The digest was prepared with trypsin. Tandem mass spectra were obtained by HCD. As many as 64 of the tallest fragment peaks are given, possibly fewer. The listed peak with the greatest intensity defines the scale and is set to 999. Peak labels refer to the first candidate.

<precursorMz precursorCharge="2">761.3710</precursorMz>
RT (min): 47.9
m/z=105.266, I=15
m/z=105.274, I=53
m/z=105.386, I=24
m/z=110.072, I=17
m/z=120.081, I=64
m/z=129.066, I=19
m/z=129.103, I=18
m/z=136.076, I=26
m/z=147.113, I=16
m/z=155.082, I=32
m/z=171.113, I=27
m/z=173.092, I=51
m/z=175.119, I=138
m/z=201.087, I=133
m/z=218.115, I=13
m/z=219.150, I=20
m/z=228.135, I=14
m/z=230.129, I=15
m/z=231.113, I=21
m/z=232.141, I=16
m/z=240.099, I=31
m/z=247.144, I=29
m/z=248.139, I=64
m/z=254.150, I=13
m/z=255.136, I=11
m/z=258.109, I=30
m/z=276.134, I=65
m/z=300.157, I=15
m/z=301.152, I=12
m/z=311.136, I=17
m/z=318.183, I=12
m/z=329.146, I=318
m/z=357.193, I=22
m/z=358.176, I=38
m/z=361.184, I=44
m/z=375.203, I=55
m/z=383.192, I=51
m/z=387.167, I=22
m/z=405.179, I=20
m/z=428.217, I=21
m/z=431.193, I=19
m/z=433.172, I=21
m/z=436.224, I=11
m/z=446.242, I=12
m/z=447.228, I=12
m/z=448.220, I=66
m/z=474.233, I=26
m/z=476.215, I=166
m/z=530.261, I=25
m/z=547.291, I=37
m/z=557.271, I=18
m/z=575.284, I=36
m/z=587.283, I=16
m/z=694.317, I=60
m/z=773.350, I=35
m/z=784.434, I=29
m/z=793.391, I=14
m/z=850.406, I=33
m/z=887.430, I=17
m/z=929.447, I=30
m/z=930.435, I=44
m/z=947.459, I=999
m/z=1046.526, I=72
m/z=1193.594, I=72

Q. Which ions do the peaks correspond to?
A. 120.081 imm(F), 155.082 int PG, 173.092 a2, 175.119 y1, 201.087 b2, 219.150 int FV-28, 240.099 int EQ-18, 247.144 int FV, 248.139 int QF-28, 254.150 int VPG, 258.109 int EQ, 276.134 int QF, 301.152 a3, 311.136 b3-18, 329.146 b3, 361.184 y3, 375.203 int QFV, 387.167 int EQF-18, 405.179 int EQF, 448.220 a4, 474.233 y9^2, 476.215 b4, 547.291 a5, 557.271 b5-18, 575.284 b5, 587.283 int PGVGFE, 694.317 y6, 793.391 y7, 850.406 y8, 929.447 y9-18, 930.435 y9-17, 947.459 y9, 1046.526 y10, 1193.594 y11

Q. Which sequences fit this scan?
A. AEQFVPGVGFEADR (confidence 0.99)

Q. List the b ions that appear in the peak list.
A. b2, b3, b4 and b5.